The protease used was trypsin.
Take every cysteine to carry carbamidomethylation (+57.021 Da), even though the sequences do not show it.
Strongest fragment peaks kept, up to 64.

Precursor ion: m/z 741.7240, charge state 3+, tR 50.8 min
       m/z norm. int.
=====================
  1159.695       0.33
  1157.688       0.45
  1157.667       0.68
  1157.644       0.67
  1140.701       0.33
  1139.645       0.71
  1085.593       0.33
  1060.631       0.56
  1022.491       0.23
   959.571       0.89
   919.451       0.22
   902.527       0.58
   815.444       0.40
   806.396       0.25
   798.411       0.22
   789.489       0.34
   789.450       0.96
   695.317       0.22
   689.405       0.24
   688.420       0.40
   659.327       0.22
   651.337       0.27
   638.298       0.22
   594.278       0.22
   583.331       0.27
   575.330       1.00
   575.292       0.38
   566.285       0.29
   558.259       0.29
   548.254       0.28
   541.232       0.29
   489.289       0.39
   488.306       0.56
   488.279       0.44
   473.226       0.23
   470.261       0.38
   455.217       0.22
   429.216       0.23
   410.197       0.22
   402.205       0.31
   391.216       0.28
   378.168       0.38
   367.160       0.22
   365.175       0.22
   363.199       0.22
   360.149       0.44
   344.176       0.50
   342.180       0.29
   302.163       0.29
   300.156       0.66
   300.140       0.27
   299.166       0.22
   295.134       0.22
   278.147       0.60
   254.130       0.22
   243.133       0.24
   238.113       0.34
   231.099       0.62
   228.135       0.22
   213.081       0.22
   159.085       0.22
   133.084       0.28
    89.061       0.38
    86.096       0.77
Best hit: ADLFFTELEPTGLTLSPIMK [high]
Theoretical neutral mass: 2222.1545 Da
Precursor mass error: -1.9 ppm
Share of listed intensity explained: 50%
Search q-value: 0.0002
Neutral mass: 2222.150 Da
Matched peaks: 575.330 = y5; 789.450 = y7; 959.571 = y9; 86.096 = immonium L/I; 1139.645 = y11-H2O; 1157.667 = y11; 300.156 = b3; 231.099 = internal-TE; 278.147 = y2; 902.527 = y8; 1060.631 = y10; 488.279 = y4; 688.420 = y6; 815.444 = y15++; 378.168 = internal-FTE; 470.261 = internal-PTGLT; 342.180 = internal-PIM; 806.396 = b7-H2O; 243.133 = internal-EL; 429.216 = b4-H2O; 473.226 = internal-TELE; 695.317 = b6; 594.278 = b5; 919.451 = b8-H2O